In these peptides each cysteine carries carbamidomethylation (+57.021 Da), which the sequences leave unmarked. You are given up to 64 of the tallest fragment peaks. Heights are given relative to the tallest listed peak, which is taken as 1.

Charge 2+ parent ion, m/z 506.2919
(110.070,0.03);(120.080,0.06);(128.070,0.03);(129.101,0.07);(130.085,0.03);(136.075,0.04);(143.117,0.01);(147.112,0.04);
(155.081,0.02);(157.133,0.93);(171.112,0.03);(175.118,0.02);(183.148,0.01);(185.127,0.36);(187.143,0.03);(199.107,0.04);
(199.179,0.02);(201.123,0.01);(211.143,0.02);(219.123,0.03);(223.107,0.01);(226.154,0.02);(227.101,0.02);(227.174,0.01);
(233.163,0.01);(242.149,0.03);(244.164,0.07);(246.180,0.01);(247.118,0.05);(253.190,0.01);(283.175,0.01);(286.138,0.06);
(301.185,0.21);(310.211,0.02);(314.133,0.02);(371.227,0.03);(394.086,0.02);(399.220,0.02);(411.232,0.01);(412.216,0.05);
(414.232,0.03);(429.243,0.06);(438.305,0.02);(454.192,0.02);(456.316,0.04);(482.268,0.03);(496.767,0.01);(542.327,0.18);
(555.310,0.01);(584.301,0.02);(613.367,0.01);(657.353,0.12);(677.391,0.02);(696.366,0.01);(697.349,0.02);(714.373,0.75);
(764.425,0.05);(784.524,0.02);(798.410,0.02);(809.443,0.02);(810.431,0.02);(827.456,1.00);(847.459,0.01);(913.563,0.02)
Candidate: AILGDLQGPK (near certain)
PTMs: none; Formula: C45H78N12O14; Calculated mass: 1010.5760 Da; Bond coverage: 8 of 9; Taxon: Flavobacterium johnsoniae; Measured neutral mass: 1010.569 Da; Termini: one end was not made by the enzyme; Order not shown by the fragments: A1-I2
Peaks accounted for: y8 = 827.456 | a2 = 157.133 | y7 = 714.373 | b2 = 185.127 | y3 = 301.185 | y5 = 542.327 | y6 = 657.353 | y2 = 244.164 | y1-H2O = 129.101 | y4 = 429.243 | internal LGD = 286.138 | y4-NH3 = 412.216 | y1 = 147.112 | internal LG = 171.112 | y1-NH3 = 130.085 | y8(2+) = 414.232 | internal LQ = 242.149 | y8-NH3 = 810.431 | internal IL-CO = 199.179 | y2-H2O = 226.154 | y7-NH3 = 697.349 | y8-H2O = 809.443 | internal ILGD = 399.220 | internal GP = 155.081 | y7-H2O = 696.366 | internal LG-CO = 143.117 | y4-H2O = 411.232 | b9-H2O = 847.459 | internal IL = 227.174 | y3-H2O = 283.175

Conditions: The sample under study is from Flavobacterium johnsoniae UW101. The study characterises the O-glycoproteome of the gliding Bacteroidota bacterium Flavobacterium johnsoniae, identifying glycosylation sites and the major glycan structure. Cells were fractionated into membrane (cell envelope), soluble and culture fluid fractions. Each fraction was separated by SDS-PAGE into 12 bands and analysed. The sample: strain: UW101; material: soluble fraction; extract: SDS-PAGE gel bands, trypsin digest. Peptides were generated by digestion with trypsin. The mass spectrometer was Orbitrap Fusion Lumos.